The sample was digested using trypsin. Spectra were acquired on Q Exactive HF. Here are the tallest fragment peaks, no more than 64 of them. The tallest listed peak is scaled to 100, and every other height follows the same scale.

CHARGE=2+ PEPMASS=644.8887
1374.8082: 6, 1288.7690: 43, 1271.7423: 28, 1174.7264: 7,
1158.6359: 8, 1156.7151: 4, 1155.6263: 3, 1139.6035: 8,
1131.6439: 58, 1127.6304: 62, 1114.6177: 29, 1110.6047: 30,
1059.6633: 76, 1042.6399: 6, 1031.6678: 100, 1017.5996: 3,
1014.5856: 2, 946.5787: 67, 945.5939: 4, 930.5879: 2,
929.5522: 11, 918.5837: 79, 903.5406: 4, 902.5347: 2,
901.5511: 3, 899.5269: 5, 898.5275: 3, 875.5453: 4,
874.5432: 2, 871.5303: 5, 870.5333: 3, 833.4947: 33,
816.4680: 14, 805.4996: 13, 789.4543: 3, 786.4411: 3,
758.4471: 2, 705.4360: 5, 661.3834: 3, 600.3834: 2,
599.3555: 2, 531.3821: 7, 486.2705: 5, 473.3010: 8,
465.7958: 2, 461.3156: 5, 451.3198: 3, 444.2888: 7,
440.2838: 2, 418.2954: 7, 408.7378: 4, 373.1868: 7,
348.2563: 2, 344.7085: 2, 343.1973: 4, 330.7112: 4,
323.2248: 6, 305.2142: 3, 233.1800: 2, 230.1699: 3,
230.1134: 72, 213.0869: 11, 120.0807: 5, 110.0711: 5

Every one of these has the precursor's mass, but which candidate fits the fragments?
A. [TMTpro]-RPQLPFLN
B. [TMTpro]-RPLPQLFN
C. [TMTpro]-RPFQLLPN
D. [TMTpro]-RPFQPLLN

Answer: C ([TMTpro]-RPFQLLPN). Matching b and y ions: 2 for A, 2 for B, 8 for C and 4 for D.

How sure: 99%
Assigned peaks:
F immonium	120.08
y2-NH3	213.09
y2	230.11
tag ion	305.21
y3	343.20
internal-PFQ	373.19
b4-NH3(2+)	408.74
b1	461.32
internal-PFQL	486.27
internal-PFQLL	599.36
b3	705.44
a4	805.50
b4-NH3	816.47
b4	833.49
a5	918.58
b5-NH3	929.55
b5	946.58
a6	1031.67
b6-NH3	1042.64
b6	1059.66
b7	1156.72
precursor	1288.77